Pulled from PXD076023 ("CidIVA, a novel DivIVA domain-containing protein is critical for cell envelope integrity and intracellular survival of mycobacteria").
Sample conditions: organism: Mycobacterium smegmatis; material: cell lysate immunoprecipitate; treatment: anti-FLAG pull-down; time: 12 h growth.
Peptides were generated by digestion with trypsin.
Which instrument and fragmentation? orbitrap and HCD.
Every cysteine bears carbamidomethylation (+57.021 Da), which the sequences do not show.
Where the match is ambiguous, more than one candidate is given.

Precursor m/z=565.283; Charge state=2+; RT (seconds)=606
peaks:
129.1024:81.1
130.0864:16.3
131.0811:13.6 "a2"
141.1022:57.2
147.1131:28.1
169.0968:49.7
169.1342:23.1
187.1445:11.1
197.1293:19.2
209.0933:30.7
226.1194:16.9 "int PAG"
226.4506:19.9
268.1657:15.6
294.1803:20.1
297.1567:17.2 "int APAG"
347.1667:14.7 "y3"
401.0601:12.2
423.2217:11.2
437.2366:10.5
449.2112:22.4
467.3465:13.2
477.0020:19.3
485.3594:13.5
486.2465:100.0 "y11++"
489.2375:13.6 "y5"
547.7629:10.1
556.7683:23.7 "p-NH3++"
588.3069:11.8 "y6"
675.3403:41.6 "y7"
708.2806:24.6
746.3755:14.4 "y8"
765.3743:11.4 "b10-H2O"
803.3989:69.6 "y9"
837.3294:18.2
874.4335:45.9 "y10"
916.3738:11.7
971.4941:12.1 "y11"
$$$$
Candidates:
1) SAPAGASVAAGDR (99%)
Chemical formula: C45H76N16O18
Theoretical neutral mass: 1128.5523 Da
Bond coverage: 8 of 12
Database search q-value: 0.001
Measured neutral mass: 1128.551 Da
Residues whose order the peaks leave open: S1-A2, G11-R13